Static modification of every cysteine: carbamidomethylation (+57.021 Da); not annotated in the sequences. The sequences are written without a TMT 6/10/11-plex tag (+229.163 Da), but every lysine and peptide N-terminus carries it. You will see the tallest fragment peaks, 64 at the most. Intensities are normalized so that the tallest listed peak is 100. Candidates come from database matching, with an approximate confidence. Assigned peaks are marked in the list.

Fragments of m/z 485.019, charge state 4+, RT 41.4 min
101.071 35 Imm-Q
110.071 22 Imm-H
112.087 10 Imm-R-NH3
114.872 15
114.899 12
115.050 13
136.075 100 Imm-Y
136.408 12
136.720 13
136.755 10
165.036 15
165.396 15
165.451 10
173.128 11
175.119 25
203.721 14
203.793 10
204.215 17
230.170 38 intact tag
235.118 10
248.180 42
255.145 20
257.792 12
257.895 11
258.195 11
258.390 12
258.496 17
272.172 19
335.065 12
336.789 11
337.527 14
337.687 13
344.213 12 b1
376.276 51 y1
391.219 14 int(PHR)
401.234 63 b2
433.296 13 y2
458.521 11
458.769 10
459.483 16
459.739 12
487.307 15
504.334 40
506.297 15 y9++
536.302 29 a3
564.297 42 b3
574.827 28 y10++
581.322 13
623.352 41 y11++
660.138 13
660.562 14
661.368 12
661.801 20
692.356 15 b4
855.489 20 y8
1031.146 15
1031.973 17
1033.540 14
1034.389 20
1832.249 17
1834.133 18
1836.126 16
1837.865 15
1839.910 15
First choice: NGYQPHRPPGGGGGK [99%]
Formula: C79[13C]8H135N25[15N]2O23; Share of listed intensity explained: 43%; Protein match: 7SK snRNA methylphosphate capping enzyme (Mepce, Q8K3A9); Observed mass: 1936.047 Da; Order not shown by the fragments: P8-G13

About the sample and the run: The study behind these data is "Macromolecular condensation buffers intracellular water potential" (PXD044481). The material is from Mus musculus. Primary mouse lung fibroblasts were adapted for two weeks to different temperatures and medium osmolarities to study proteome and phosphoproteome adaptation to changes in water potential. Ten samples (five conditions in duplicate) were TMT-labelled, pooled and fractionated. Sample conditions: material: primary lung fibroblasts; tmt channels: control, hypoosmotic, hyperosmotic, low temperature, high temperature (duplicates) mixed in one run. Peptides were generated by digestion with trypsin. Mass spectrometer Q Exactive, fragmentation HCD.